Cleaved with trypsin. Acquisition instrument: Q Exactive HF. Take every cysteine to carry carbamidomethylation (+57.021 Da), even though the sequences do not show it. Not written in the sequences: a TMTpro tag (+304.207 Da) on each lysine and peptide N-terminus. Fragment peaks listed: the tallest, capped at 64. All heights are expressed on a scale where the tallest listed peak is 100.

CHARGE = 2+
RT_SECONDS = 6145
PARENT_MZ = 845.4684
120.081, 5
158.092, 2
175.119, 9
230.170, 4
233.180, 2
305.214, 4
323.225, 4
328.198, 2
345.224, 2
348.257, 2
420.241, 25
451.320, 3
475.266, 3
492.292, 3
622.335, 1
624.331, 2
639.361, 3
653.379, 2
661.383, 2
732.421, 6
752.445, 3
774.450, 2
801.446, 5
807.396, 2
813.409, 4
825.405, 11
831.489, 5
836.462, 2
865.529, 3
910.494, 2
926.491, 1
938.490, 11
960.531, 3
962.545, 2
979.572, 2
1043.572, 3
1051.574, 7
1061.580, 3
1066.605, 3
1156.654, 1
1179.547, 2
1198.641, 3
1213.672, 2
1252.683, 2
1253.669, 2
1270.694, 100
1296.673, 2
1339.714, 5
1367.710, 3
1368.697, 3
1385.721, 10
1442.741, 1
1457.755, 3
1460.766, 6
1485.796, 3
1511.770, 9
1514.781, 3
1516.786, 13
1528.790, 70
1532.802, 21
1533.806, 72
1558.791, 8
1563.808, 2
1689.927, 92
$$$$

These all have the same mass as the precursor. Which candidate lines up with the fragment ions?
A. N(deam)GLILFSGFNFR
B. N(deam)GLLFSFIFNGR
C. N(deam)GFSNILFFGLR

C
The b and y ions that match come to 4 for A, 4 for B and 16 for C.

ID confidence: near certain, 99%
Identified fragments: y(11) at 1270.694 | precursor at 1689.927 | b(1) at 420.241 | b(5) at 825.405 | b(6) at 938.490 | y(1) at 175.119 | b(7) at 1051.574 | immonium F at 120.081 | cleaved tag at 305.214 | y(6) at 752.445 | y(9) at 1066.605 | y(5) at 639.361 | y(4)-NH3 at 475.266 | b(8) at 1198.641 | y(4) at 492.292 | y(7) at 865.529 | y(8) at 979.572 | y(11)-NH3 at 1253.669 | y(3) at 345.224 | precursor-H2O^2 at 836.462 | b(5)-H2O at 807.396 | y(3)-NH3 at 328.198 | y(10) at 1213.672 | a(6) at 910.494 | y(11)-H2O at 1252.683 | y(8)-NH3 at 962.545 | y(1)-NH3 at 158.092 | b(3) at 624.331 | y(5)-NH3 at 622.335